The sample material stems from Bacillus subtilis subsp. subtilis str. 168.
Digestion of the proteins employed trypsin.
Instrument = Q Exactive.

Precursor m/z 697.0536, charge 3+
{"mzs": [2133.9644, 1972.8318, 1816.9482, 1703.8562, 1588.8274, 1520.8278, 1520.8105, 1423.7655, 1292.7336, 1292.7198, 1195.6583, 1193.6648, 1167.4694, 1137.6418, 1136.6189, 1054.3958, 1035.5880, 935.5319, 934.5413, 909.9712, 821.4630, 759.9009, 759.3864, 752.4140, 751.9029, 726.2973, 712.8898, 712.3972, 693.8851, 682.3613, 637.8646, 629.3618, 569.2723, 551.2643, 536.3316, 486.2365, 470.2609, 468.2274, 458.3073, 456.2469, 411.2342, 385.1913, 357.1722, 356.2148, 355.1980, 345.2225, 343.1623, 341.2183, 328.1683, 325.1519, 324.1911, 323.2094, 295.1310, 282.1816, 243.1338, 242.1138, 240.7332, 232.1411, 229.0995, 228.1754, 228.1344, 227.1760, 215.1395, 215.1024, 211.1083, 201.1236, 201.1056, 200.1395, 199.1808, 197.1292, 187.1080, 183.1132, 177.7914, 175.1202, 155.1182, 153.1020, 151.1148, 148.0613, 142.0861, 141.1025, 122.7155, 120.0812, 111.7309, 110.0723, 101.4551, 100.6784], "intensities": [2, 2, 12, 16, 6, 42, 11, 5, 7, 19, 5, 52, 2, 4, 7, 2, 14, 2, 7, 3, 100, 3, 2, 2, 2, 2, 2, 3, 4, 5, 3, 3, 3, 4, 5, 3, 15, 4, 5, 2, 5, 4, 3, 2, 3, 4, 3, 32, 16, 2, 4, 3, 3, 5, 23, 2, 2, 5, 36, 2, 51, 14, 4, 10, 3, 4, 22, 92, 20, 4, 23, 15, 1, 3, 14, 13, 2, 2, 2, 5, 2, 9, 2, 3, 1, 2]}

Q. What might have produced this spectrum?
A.
1) NLIEVPMVGTTIPHEIIGR 99%

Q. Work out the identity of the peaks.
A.
| m/z | ion |
|---|---|
| 821.46 | y7 |
| 200.14 | a2 |
| 1193.66 | y11 |
| 228.13 | b2 |
| 1520.83 | y14 |
| 229.10 | internal PM |
| 341.22 | b3 |
| 243.13 | internal IE |
| 201.11 | internal PM-CO |
| 199.18 | internal LI-CO |
| 328.17 | internal VPM |
| 470.26 | b4 |
| 1035.59 | y9 |
| 227.18 | internal LI |
| 934.54 | y8 |
| 1292.73 | y12 |
| 411.23 | y7²⁺ |
| 458.31 | y4 |
| 1423.77 | y13 |
| 232.14 | y2 |
| 215.14 | internal TI |
| 324.19 | b3-NH3 |
| 345.22 | y3 |
| 197.13 | internal VP |
| 385.19 | internal PMVG |
| 175.12 | y1 |
| 323.21 | b3-H2O |
| 486.24 | internal PMVGT |
| 712.40 | y13²⁺ |
| 110.07 | imm(H) |
| 637.86 | y12-H2O²⁺ |
| 211.11 | b2-NH3 |
| 752.41 | y14-NH3²⁺ |
| 751.90 | b14²⁺ |

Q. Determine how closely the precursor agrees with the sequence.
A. The m/z calculates to 697.0540, so the error is -0.6 ppm.

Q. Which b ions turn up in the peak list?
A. b2, b3, b4 and b14.